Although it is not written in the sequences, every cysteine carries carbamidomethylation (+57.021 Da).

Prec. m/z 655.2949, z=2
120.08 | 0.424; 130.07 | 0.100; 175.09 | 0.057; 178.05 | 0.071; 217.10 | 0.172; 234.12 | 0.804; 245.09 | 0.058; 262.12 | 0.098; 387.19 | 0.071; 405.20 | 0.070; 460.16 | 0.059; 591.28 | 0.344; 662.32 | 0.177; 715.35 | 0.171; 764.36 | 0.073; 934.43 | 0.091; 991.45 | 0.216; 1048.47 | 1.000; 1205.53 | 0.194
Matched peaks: 120.08 [imm F], 234.12 [a2], 245.09 [b2-NH3], 262.12 [b2], 387.19 [y3-H2O], 405.20 [y3], 591.28 [y4], 662.32 [y5], 934.43 [y8], 991.45 [y9], 1048.47 [y10]
Sequences that fit: {"NFGGGNTAWEEK": 0.99}
Calculated mass: 1308.5735 Da
Precursor error: +1.3 ppm
Intensity explained: 79%
Bond coverage: 6 of 11
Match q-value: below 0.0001
From protein: Protein disulfide isomerase CRELD2 (CRELD2, Q6UXH1)
Protein positions: 52-63
Residues the ladder does not order: N1-F2, G5-T7, E10-K12

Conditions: Source organism: Homo sapiens. Sample details: strain: HepG2; material: cell lysate; extract: anti-Flag pull-down; time: 24 h after adenovirus. Digestion was done with trypsin. The instrument was Orbitrap Fusion, and the fragmentation method was HCD.